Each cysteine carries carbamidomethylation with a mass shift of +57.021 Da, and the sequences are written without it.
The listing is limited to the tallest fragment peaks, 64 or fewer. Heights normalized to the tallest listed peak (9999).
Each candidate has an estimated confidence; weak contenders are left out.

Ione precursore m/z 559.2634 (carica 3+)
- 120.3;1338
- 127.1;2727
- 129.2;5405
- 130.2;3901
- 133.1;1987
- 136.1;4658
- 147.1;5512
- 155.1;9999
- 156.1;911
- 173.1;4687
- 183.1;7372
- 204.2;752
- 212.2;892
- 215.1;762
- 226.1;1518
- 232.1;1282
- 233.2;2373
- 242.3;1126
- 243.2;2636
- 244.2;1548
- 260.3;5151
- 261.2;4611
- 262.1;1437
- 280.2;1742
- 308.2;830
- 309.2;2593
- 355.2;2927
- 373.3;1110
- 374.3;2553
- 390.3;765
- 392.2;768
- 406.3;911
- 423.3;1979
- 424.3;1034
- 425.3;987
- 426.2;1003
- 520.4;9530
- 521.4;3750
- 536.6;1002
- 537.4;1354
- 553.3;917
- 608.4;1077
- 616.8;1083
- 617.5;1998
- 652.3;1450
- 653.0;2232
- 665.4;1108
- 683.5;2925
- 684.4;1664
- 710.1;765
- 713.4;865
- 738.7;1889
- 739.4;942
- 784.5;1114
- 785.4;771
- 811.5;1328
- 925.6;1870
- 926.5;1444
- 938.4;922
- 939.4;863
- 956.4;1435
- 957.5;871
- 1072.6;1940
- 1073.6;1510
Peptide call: EAGDACFNKYPYLK (near certain, 99%)
Mods: only the fixed ones | Chemical formula: C76H110N18O23S | Observed mass: 1674.768 Da | Stretches of unproven order: E1-A2
Explained peaks:
120.3 → imm(F)
129.2 → y1-H2O
136.1 → imm(Y)
147.1 → y1
173.1 → a2
183.1 → b2-H2O
212.2 → y3++
242.3 → y2-H2O
243.2 → y2-NH3
260.3 → y2
355.2 → b4-H2O
373.3 → b4
406.3 → y3-NH3 or y6++
423.3 → y3
426.2 → b5-H2O
520.4 → y4
521.4 → y4 iso1
553.3 → precursor-H2O+++
616.8 → y9++
652.3 → y10++
665.4 → y5-H2O
683.5 → y5
684.4 → y5 iso1
710.1 → y11++
738.7 → y12++
811.5 → y6
925.6 → y7
1072.6 → y8
1073.6 → y8 iso1

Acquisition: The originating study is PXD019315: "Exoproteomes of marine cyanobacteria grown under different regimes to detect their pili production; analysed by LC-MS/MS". The biological material was derived from Synechococcus sp. Sample conditions: strain: WH7803; genotype: wild type; medium: ASW medium. Digestion of the proteins employed trypsin. Note that the data were acquired on Orbitrap Fusion with HCD fragmentation. Fragments were measured at unit resolution, so match them within 0.5 m/z.